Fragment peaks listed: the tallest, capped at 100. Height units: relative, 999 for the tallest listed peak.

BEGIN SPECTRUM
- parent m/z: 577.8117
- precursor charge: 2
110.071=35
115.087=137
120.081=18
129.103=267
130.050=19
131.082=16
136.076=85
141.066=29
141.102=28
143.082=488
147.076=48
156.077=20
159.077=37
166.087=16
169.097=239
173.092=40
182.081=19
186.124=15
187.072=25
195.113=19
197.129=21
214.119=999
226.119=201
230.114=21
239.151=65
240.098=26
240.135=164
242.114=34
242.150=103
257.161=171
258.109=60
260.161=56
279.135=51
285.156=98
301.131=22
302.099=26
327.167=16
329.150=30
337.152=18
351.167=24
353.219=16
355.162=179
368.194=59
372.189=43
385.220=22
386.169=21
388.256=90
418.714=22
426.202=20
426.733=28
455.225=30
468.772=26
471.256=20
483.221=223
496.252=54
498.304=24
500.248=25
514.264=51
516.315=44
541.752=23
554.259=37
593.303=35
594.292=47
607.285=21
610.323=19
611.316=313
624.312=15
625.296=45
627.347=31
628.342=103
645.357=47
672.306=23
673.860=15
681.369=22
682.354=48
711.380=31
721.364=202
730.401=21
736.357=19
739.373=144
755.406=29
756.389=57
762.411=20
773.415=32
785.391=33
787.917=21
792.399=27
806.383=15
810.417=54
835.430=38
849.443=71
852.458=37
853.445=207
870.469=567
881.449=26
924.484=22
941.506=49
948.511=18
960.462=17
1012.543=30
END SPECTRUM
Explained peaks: a2 (115.087), internal AP-CO (141.102), b2 (143.082), internal AP (169.097), a3 (186.124), b3 (214.119), internal PQ (226.119), internal QE-CO (230.114), internal QE-H2O (240.098), internal AAP (240.135), y2-H2O (242.150), a4 (257.161), internal QE (258.109), y2 (260.161), b4 (285.156), internal PQE-H2O (337.152), internal PQE (355.162), internal AAPQ (368.194), internal QKQ (385.220), internal QEQ (386.169), y3 (388.256), internal APQE (426.202), y7-H2O²⁺ (426.733), y8²⁺ (471.256), internal PQEQ (483.221), y4-H2O (498.304), internal QEQK (514.264), y4 (516.315), internal PQEQK (611.316), y5-H2O (627.347), y5 (645.357), internal PQEQKQ (739.373), y6-H2O (755.406), y6-NH3 (756.389), y6 (773.415), y7-H2O (852.458), y7-NH3 (853.445), y7 (870.469), y8-NH3 (924.484), y8 (941.506), y9 (1012.543)
Likeliest peptide: AAAAPQEQKQL
Posterior probability: 99%
Competing matches: nothing close
Modified residues: none | Chemical formula: C49H83N15O17 | Precursor mass error: -0.3 ppm | Bond coverage: 8 of 10 | Observed mass: 1153.609 Da | Order not shown by the fragments: Q10-L11

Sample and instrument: The material is from Caenorhabditis elegans. Experimental condition: strain: syp-4::ha(ie29); gfp::cosa-1(meIs8); genotype: HA-tagged SYP-4, GFP-tagged COSA-1; material: meiotic nuclei from germline; time: young adult (48 hours after L1); medium: peptone-enriched nematode growth medium with E. coli OP50; treatment: bait: anti-HA antibody (SYP-4::HA); extract: anti-HA immunoprecipitation, in-gel digestion. Proteins were subjected to digestion with chymotrypsin.